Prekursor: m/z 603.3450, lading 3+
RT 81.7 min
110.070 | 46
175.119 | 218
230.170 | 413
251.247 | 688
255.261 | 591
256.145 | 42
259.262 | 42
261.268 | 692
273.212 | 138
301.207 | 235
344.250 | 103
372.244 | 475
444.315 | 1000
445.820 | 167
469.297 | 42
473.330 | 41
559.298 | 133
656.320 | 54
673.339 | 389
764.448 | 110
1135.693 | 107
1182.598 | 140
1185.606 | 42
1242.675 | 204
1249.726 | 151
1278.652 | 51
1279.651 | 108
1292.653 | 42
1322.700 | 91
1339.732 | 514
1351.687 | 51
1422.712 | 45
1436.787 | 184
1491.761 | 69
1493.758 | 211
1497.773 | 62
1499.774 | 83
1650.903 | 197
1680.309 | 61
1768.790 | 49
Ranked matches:
- [TMT6plex]-AAPPPK[TMT6plex]DNPWTR [99%]
PTMs: a TMT 6/10/11-plex tag on the N-terminus and a TMT 6/10/11-plex tag on K6
Formula: C77[13C]8H132N20[15N]2O21
Precursor mass error: -0.8 ppm
Intensity explained: 44%
Bond coverage: 7 of 11
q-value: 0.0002
Source protein: Uncharacterized protein (MGAL_10B055307, A0A8B6CAM7)
Organism: Mytilus galloprovincialis
Residues whose order the peaks leave open: P5-D7, P9-T11
Fragment ions: y1+ at 175.119, tag ion at 230.170, a1+ at 273.212, b1+ at 301.207, a2+ at 344.250, b2+ at 372.244, b3+ at 469.297, y4+ at 559.298, y5-NH3+ at 656.320, y5+ at 673.339, internal-PPPK[TMT6plex]D at 764.448, b7+ at 1135.693, y8+ at 1242.675, b8+ at 1249.726, y9-NH3+ at 1322.700, y9+ at 1339.732, y10+ at 1436.787

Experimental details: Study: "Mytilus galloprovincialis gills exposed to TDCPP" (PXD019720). Organism(s): Mytilus galloprovincialis. The sample: run type: fraction series; material: gills; mixed conditions: control, solvent control (acetone) and TDCPP 10 µg/L at 7 and 28 days; extract: high pH reversed-phase peptide fraction; fraction: fraction 7. Digestion protease: trypsin. Instrument | LTQ Orbitrap Elite.